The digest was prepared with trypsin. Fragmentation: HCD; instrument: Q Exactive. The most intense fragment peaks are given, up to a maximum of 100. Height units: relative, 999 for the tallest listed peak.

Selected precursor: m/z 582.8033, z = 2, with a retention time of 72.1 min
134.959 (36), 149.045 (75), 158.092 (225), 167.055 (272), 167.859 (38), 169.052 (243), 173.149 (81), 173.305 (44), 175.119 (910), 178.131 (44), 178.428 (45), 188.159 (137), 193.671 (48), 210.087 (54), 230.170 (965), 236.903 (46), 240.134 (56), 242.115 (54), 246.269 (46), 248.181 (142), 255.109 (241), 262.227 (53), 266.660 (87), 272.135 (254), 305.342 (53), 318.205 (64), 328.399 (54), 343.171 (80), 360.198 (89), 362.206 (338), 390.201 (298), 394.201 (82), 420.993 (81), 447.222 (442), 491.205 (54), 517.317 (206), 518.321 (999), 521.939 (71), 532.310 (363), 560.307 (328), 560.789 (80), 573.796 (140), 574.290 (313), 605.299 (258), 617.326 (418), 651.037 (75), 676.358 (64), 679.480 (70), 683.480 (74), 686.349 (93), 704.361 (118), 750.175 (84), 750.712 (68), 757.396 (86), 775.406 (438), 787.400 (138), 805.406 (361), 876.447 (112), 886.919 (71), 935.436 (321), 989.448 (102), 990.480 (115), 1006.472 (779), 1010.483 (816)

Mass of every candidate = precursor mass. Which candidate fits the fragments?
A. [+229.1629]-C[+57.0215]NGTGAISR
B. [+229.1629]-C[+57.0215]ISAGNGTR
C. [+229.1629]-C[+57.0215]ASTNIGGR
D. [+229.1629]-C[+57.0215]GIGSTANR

Final answer: D, [+229.1629]-C[+57.0215]GIGSTANR.

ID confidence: 0.99
Assigned peaks: 158.092 is y1-NH3, 175.119 is y1, 230.170 is whole tag, 272.135 is y2-NH3, 343.171 is y3-NH3, 360.198 is y3, 362.206 is a1, 390.201 is b1, 447.222 is b2, 532.310 is a3, 560.307 is b3, 573.796 is parent-H2O 2+, 574.290 is parent-NH3 2+, 605.299 is y6, 617.326 is b4, 686.349 is b5-H2O, 704.361 is b5, 757.396 is y8-H2O, 775.406 is y8, 787.400 is b6-H2O, 805.406 is b6, 876.447 is b7, 990.480 is b8